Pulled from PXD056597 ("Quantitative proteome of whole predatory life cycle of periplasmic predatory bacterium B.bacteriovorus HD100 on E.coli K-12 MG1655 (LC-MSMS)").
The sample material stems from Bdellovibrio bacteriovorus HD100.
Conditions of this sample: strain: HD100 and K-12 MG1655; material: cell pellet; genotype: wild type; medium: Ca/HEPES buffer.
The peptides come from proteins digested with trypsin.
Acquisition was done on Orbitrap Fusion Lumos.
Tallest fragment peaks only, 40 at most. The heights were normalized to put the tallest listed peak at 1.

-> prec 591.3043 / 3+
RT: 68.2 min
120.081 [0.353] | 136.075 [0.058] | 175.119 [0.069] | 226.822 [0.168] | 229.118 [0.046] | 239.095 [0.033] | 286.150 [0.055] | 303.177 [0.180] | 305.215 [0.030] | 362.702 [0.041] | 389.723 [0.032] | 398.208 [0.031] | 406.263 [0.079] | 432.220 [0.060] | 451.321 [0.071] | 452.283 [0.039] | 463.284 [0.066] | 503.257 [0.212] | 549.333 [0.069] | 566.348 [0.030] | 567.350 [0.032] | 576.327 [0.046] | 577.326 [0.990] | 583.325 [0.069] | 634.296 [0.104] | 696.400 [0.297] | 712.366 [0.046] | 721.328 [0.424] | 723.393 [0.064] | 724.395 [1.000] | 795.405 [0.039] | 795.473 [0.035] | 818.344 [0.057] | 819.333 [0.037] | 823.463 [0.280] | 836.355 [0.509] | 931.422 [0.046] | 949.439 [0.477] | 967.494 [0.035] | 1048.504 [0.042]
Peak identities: 175.12 -> y1 | 303.18 -> y2 | 432.22 -> y3 | 503.26 -> y4 | 634.30 -> y5 | 721.33 -> y6 | 836.36 -> y7 | 949.44 -> y8 | 1048.50 -> y9 | 406.26 -> b1 | 463.28 -> b2 | 577.33 -> b3 | 724.40 -> b4 | 823.46 -> b5 | 286.15 -> y2-17 | 818.34 -> y7-18 | 819.33 -> y7-17 | 931.42 -> y8-18 | 549.33 -> a3 | 696.40 -> a4 | 795.47 -> a5 | 229.12 -> ID internal | 120.08 -> imm F | 305.22 -> tag ion
Ranked matches: {"(+304.21)-TGNFVIDSMAEQR": "very strong, 99%"}
Mods: a TMTpro tag on the N-terminus
Chemical formula: C69[13C]7H123N19[15N]2O25S
Error: +0.9 ppm
Share of listed intensity explained: 87%
Bond coverage: 12 of 12
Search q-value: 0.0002
From protein: CTP synthase (pyrG, Q6MPP0)
Location: 412-424
Species: Bdellovibrio bacteriovorus
Residues whose order the peaks leave open: none